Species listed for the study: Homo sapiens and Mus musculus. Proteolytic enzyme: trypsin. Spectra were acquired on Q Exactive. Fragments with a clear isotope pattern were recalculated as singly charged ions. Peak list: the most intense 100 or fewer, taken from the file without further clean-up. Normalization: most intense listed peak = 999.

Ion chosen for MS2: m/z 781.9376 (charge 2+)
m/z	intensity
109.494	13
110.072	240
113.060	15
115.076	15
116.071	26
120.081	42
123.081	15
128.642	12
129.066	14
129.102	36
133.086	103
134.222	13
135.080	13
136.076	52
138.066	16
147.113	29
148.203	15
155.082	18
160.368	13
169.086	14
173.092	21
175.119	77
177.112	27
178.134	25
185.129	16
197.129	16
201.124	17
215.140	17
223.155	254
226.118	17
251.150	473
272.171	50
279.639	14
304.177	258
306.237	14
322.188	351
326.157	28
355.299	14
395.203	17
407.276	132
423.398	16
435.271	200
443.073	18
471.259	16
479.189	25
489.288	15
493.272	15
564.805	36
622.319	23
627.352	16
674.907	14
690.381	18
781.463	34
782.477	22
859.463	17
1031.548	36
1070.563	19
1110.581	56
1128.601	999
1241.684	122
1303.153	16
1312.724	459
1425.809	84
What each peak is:
175.119 → y1+ +R
859.463 → y7+
1031.548 → y9+ +AT
1128.601 → y10+ +P
564.805 → y10++
1241.684 → y11+ +I
1312.724 → y12+ +A
1425.809 → y13+ +L
251.150 → b2+ +HL
322.188 → b3+ +A
435.271 → b4+ +I
1110.581 → y10-H2O+
304.177 → b3-H2O+
223.155 → a2+
407.276 → a4+
155.082 → AT-H2O internal
173.092 → AT internal
185.129 → LA internal
197.129 → LT-H2O internal
201.124 → TV internal
215.140 → LT internal
471.259 → TQQL internal
110.072 → Imm-H
Ranking:
1. HLAIPATQQLTVDR | 0.99
Calculated monoisotopic mass: 1561.8576 Da
Mass error: +1.9 ppm
Intensity explained: 81%
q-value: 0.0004
Observed mass: 1561.861 Da
Order not fixed by the main ion series: A6-T7, Q8-D13